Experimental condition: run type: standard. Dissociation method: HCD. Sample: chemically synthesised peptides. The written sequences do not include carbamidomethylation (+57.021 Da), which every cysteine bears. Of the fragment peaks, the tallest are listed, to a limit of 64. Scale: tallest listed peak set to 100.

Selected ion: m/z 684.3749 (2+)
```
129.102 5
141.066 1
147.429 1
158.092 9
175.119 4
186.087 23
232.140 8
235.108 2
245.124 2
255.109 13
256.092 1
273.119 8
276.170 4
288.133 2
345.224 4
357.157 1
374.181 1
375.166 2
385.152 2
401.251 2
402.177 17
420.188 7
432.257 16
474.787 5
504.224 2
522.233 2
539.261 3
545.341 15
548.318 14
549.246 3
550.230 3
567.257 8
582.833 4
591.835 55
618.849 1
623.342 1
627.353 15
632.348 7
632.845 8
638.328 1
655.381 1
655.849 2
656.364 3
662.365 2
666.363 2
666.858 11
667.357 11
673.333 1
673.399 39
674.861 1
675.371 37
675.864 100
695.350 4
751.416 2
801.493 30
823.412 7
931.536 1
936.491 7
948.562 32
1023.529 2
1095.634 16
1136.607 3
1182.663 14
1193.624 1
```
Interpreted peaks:
175.119,y1
232.140,y2
345.224,y3
432.257,y4
545.341,y5
673.399,y6
801.493,y7
401.251,y7(2+)
948.562,y8
474.787,y8(2+)
1095.634,y9
548.318,y9(2+)
1182.663,y10
591.835,y10(2+)
627.353,y11(2+)
186.087,b2
273.119,b3
420.188,b4
567.257,b5
695.350,b6
823.412,b7
936.491,b8
1023.529,b9
1136.607,b10
1193.624,b11
931.536,y8-17
582.833,y10-18(2+)
255.109,b3-18
256.092,b3-17
402.177,b4-18
549.246,b5-18
550.230,b5-17
158.092,a2
245.124,a3
539.261,a5
667.357,a6
675.371,parent-18(2+)
675.864,parent-17(2+)
235.108,internal-SF
276.170,internal-FK
Match: NASFFKQLSLGR
Match confidence: secure
Mods: none; Monoisotopic mass: 1366.7357 Da; Mass error: -0.4 ppm; Cleavages seen: 11 of 11; Stretches of unproven order: none